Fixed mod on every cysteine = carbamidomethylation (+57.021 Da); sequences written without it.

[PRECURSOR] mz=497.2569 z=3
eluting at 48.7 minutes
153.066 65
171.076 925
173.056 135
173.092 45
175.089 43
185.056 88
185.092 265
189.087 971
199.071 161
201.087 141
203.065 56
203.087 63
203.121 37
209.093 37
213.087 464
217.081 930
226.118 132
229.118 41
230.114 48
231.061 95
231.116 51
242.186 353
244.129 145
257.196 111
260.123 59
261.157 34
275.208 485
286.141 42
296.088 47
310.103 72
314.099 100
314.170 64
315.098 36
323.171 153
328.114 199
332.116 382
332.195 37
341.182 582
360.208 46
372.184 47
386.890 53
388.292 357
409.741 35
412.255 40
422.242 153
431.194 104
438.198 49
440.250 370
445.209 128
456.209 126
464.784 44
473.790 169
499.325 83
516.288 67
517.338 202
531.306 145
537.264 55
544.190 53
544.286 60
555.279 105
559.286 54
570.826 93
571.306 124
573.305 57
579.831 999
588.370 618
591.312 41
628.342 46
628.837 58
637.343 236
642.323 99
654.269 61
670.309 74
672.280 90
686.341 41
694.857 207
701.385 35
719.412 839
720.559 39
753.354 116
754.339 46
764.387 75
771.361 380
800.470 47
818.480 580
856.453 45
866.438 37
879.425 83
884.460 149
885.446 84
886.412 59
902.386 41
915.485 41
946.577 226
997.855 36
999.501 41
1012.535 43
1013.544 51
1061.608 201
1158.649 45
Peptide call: TDDPDKVMAELKK - confident, 99%
Molecular formula: C63H108N16O23S | Calculated mass: 1488.7494 Da | Matched intensity: 74% | From protein: ABC-type transporter, periplasmic component (Rmet_3518, Q1LHI6) | Protein's organism: Cupriavidus metallidurans | Neutral mass: 1488.749 Da | Residues the ladder does not order: none
Annotated peaks: [(173.092, "internal AE-CO"), (175.089, "internal MA-CO"), (185.092, "internal DP-CO"), (189.087, "a2"), (199.071, "b2-H2O"), (201.087, "internal AE"), (203.065, "internal DD-CO"), (203.087, "internal MA"), (203.121, "internal VM-CO"), (213.087, "internal DP"), (217.081, "b2"), (231.061, "internal DD"), (231.116, "internal VM"), (242.186, "internal LK"), (244.129, "internal DK"), (257.196, "y2-H2O"), (275.208, "y2"), (314.099, "b3-H2O"), (314.170, "internal AEL"), (328.114, "internal DDP"), (341.182, "internal PDK"), (360.208, "y6 2+"), (386.890, "y10 3+"), (388.292, "y3"), (409.741, "y7 2+"), (431.194, "internal VMAE"), (440.250, "internal PDKV"), (445.209, "internal MAEL"), (456.209, "internal DPDK"), (464.784, "y8-H2O 2+"), (473.790, "y8 2+"), (499.325, "y4-H2O"), (517.338, "y4"), (531.306, "y9 2+"), (544.190, "b5"), (570.826, "y10-H2O 2+"), (579.831, "y10 2+"), (588.370, "y5"), (628.342, "y11-H2O 2+"), (628.837, "y11-NH3 2+"), (637.343, "y11 2+"), (642.323, "internal PDKVMA"), (654.269, "b6-H2O"), (672.280, "b6"), (686.341, "y12-NH3 2+"), (694.857, "y12 2+"), (719.412, "y6"), (771.361, "b7"), (800.470, "y7-H2O"), (818.480, "y7"), (902.386, "b8"), (946.577, "y8"), (1061.608, "y9"), (1158.649, "y10")]
Likely interfering peptide: IDGVEFAGGK (2+), giving b2 229.118, y3 261.157, b3 286.141, y4 332.195, y9 879.425

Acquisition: The material is from Cupriavidus metallidurans CH34. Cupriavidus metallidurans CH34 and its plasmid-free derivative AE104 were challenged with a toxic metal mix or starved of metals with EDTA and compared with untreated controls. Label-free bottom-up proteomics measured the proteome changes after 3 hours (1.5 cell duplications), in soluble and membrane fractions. Conditions of this sample: medium: Tris-buffered mineral salt medium with sodium gluconate. Proteins were subjected to digestion with trypsin. Setup: Orbitrap Exploris 480, HCD.